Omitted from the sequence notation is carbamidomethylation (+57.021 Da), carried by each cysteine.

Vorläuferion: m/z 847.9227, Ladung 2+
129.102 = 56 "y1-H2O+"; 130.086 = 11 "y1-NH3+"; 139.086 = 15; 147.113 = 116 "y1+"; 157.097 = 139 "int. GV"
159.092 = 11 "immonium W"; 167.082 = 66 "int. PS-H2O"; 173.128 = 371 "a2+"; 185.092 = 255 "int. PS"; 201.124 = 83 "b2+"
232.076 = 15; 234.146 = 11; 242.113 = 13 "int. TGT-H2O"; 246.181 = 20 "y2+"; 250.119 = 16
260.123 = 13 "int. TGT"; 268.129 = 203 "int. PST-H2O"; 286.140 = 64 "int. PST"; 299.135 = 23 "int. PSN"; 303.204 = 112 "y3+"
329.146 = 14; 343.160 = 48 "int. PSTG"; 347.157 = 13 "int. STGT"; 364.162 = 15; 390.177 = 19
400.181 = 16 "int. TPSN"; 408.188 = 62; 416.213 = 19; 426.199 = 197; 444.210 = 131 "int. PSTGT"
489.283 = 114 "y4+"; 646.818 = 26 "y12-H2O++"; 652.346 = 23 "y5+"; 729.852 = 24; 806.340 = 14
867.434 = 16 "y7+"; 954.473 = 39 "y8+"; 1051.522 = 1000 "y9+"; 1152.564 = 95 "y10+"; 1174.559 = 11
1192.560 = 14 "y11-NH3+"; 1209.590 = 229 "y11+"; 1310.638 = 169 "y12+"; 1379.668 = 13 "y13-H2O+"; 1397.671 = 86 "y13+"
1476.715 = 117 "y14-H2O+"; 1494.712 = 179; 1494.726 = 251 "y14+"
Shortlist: {"TVPSTGTPSNTYWGVK": "99%"}
PTMs: none
Molecular formula: C76H115N19O25
Share of listed intensity explained: 87%
Bonds covered: 13 of 15
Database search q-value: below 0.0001
Taxon: Nitrososphaera viennensis
Order not shown by the fragments: T1-V2, N10-T11

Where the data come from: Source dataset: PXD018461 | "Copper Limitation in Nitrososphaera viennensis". Taxon: Nitrososphaera viennensis EN76. Sample details: strain: EN76; material: cells; treatment: copper limitation (TETA chelator); time: 13 days; extract: TRIzol protein extract. Peptides were generated by digestion with trypsin. Spectrometer: Q Exactive Plus. The peak lists were processed by MaxQuant, which moves fragments of known charge to their 1+ m/z.